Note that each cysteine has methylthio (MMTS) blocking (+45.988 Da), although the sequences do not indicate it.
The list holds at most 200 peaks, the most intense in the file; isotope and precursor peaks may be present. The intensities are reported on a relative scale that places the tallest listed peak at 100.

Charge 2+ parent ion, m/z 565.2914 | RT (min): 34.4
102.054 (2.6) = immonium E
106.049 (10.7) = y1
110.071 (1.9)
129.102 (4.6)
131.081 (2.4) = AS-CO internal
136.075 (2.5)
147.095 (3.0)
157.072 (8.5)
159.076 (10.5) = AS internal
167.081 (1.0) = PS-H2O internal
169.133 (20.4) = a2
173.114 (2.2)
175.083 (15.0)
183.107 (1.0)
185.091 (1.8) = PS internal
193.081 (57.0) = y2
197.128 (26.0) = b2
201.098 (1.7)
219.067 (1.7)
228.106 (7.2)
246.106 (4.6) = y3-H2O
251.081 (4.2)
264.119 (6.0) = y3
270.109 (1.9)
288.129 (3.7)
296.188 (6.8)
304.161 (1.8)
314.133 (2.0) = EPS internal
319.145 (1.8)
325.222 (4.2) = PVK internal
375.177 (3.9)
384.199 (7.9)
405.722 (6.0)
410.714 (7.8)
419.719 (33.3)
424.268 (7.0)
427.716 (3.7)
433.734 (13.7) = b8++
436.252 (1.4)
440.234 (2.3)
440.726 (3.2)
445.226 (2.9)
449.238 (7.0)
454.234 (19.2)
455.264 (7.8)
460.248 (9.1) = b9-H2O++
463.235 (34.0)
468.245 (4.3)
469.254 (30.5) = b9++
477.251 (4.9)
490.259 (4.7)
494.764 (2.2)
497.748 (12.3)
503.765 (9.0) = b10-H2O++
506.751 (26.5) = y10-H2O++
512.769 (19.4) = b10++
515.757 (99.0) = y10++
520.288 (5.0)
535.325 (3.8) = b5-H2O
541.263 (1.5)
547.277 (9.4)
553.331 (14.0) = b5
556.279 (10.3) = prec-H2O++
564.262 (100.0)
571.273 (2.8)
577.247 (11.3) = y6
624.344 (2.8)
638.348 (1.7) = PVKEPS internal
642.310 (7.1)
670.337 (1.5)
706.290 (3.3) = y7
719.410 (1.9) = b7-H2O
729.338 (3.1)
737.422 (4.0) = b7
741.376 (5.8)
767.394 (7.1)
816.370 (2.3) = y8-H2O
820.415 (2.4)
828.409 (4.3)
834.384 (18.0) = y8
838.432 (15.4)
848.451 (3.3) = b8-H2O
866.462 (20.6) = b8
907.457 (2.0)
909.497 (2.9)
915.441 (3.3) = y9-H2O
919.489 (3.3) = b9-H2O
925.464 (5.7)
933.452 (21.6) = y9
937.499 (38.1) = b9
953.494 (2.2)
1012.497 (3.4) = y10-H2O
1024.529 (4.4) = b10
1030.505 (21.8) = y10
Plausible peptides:
#1 VPVKEPSEASS (prob. 99%)
Mods: none
Chemical formula: C48H80N12O19
Mass error: +1.8 ppm
Backbone bonds with an ion: 9 of 10
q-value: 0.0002
Organism: Heligmosomoides polygyrus
Precursor neutral mass: 1128.568 Da
Cleavage: one end was not made by the enzyme
Stretches of unproven order: P6-S7

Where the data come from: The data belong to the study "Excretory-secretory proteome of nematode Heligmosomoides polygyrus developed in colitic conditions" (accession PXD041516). Organism of origin: Heligmosomoides polygyrus bakeri. Sample conditions: material: excretory-secretory products; time: L4 stage (6 days post infection). The protease here was trypsin. MS instrument: LTQ Orbitrap Elite.